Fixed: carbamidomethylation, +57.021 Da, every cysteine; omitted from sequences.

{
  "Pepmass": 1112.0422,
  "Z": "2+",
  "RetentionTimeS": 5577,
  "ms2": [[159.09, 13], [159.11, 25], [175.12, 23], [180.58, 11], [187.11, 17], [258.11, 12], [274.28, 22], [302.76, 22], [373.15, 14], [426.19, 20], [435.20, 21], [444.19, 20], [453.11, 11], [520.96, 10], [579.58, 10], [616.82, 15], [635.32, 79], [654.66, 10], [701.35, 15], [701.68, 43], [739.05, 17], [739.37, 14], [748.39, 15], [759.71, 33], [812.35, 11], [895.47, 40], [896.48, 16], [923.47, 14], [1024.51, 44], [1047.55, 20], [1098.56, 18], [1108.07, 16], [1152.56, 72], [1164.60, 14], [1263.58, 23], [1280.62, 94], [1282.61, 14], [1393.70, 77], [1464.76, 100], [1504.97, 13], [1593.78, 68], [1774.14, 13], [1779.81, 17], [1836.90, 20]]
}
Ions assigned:
* 175.12 = y_1 +R
* 435.20 = y_3 +ME
* 635.32 = y_5 +SL
* 748.39 = y_6 +I
* 895.47 = y_7 +F
* 1024.51 = y_8 +E
* 1152.56 = y_9 +Q
* 1280.62 = y_10 +Q
* 1393.70 = y_11 +L
* 1464.76 = y_12 +A
* 1593.78 = y_13 +E
* 1836.90 = y_15 +GW
* 187.11 = b_2 +SV
* 1263.58 = y_10-NH3
* 426.19 = b_5-H2O
* 812.35 = b_8-H2O
* 159.11 = a_2
* 258.11 = int QE
* 373.15 = int GWE
* 159.09 = imm. W
Best hit: SVEAGWEALQQEFISLMER (secure, 99%)
PTMs: none; Explained intensity: 66%; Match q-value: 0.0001; Order taken from the database: S1-V2, E3-A4, G5-W6, S15-L16, M17-E18

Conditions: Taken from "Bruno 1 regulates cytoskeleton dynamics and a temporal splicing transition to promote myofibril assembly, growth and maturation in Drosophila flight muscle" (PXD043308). The sample material stems from Drosophila melanogaster. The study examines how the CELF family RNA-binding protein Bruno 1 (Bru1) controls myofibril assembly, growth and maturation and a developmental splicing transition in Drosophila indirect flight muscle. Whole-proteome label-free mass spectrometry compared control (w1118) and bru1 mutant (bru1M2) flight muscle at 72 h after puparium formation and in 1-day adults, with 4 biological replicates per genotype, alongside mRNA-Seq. The digesting enzyme was trypsin. Spectra were acquired by HCD fragmentation; the instrument was Q Exactive HF.